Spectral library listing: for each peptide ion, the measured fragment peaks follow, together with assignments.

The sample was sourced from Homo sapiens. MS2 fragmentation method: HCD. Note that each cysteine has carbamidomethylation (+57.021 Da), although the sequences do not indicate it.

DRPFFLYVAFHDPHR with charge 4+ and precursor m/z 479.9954
110.071 13 immonium H
120.081 96 immonium F
129.102 47
136.076 72 immonium Y
146.097 12
175.119 29 y1
232.140 10
235.144 26 int. YV-CO
245.165 23
253.093 14 int. HD
255.109 12 b2-NH3
256.145 13
263.139 12 int. YV
277.155 11 int. LY
284.140 24
331.162 36 y5++
355.177 26
395.204 17
400.162 10 int. FHD
404.696 14 y6++
409.231 100 y3
440.215 28 y7++
468.261 12
471.198 10 int. AFHD
482.236 55
488.262 13 a4
489.749 20 y8++
516.257 45 b4
524.258 24 y4
621.336 14
629.305 39
635.330 36 a5
661.318 20 y5
663.325 64 b5
685.335 12
730.352 34
748.414 16 a6
776.409 25 b6
808.386 11 y6
879.422 16 y7
How sure: 0.99

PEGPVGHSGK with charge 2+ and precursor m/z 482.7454
110.071 3 immonium H
129.102 7 y1-H2O
147.112 2 y1
199.107 66 a2
204.134 4 y2
225.098 2 int. HS
227.102 46 b2
264.107 2
284.007 4
284.122 15 b3
291.165 20 y3
337.664 2 b7++
369.695 3 y8++
381.180 2 b4
425.213 3 y9-H2O++
428.224 8 y4
430.208 2
439.210 3
448.230 10
464.733 8
467.235 4 y5-H2O
473.740 14 precursor-H2O++
480.241 2 b5
485.244 22 y5
535.260 8 int. PVGHSG
559.259 3
584.314 4 y6
592.275 3
610.289 3
646.312 3
674.326 4 b7
681.364 16 y7
702.367 3
720.374 19 y8-H2O
738.386 100 y8
822.455 2
831.415 2
849.418 15 y9-H2O
867.430 37 y9
877.417 3
How sure: 0.99

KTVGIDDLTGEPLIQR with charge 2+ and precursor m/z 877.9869
129.102 33
151.086 4
173.128 12 int. TV-CO
175.118 17 y1
183.148 7
201.123 15 int. TV
230.149 9 b2
258.143 14 int. TVG
267.180 8
285.191 4
286.148 4 y2-NH3
293.196 11
303.176 15 y2
343.233 7
416.259 7 y3
471.325 7 a5
481.311 4 b5-H2O
499.322 20 b5
583.273 6
609.374 8 y5-NH3
614.349 16 b6
626.395 100 y5
711.365 4 b7-H2O
729.378 11 b7
754.493 17
812.457 39 y7
842.467 6 b8
868.979 10 precursor-H2O++
913.507 51 y8
1026.591 37 y9
1042.603 8
1129.569 8 b11
1141.622 40 y10
1256.640 40 y11
1369.735 7 y12
1426.748 32 y13
1525.821 18 y14
1526.800 16
1626.851 12 y15
1628.843 4
How sure: 0.90

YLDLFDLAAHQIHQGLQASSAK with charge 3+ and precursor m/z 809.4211
129.103 6 y1-H2O
136.076 67 immonium Y
147.113 5 y1
201.124 10 y2-NH3
229.119 7 int. LD
249.160 100 a2
277.155 37 b2
305.182 7 y3
342.202 5 int. LDL
376.187 10 int. DLF
392.181 94 b3
463.252 9 y5
477.271 17 a4
505.266 14 b4
513.771 9 y10++
539.251 9
591.309 8 y6
625.339 6 y12-H2O++
634.347 5 y12++
652.334 5 b5
679.361 5
702.874 22 y13++
717.372 9 y20+++
738.390 18 y14++
755.395 6
761.414 26 y8
767.365 8 b6
769.387 5 b13++
773.908 24 y15++
803.420 5 precursor-H2O+++
830.451 24 y16++
872.448 8 y9-NH3
887.965 37 y17++
961.499 50 y18++
1018.040 15
1026.535 18 y10
1067.049 7 y20-NH3++
1075.555 53 y20++
1132.096 5 y21++
1139.614 10 y11
How sure: 0.99